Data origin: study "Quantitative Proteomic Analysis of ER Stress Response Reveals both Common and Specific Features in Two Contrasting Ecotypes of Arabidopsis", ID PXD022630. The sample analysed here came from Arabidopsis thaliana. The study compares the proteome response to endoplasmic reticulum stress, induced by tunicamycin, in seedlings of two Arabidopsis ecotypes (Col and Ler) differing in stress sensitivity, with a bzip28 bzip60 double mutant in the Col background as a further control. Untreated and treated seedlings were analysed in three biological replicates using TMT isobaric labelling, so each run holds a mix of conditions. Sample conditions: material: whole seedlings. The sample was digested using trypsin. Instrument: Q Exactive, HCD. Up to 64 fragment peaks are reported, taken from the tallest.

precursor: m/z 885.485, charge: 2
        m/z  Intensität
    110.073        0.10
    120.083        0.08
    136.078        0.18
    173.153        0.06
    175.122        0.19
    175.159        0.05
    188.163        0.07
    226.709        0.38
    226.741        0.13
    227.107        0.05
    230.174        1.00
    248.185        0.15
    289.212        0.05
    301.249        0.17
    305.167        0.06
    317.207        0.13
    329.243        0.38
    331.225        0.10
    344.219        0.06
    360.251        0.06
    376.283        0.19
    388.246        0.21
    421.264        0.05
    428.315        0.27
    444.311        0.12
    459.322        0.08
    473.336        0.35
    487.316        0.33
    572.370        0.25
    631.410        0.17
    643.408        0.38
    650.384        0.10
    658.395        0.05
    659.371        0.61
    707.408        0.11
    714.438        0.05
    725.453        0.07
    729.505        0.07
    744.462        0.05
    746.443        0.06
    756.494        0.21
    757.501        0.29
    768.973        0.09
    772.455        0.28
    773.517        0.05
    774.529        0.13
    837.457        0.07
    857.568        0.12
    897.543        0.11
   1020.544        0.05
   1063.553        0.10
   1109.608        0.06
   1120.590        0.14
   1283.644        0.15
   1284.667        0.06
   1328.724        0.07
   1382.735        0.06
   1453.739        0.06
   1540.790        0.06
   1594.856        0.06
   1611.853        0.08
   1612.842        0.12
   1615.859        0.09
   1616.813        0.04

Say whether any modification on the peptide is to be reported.
Yes, the peptide bears a TMT 6/10/11-plex tag on the N-terminus.

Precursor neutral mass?
Neutral mass = 2 × (m/z − 1.00728) = 1768.955 Da.

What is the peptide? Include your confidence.
(tmt)-SAVYGPESLSEVFR (99%)

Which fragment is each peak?
175.122 = y1 +R, 421.264 = y3 +VF, 837.457 = y7, 1063.553 = y9 +PE, 1120.590 = y10 +G, 1283.644 = y11 +Y, 1382.735 = y12 +V, 1453.739 = y13 +A, 317.207 = b1 +(tmt)-S, 388.246 = b2 +A, 487.316 = b3 +V, 650.384 = b4 +Y, 707.408 = b5 +G, 1020.544 = b8 +PES, 305.167 = y2-NH3, 289.212 = a1, 360.251 = a2, 459.322 = a3, 120.083 = immonium F, 136.078 = immonium Y, 230.174 = tag ion, 1284.667 = y11 iso1

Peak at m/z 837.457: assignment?
Peak at m/z 837.457, assigned y7: the last 7 residues (SLSEVFR), charge 1+.

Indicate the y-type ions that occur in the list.
y1, y3, y7, y9, y10, y11, y12 and y13.

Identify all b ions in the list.
b1, b2, b3, b4, b5 and b8.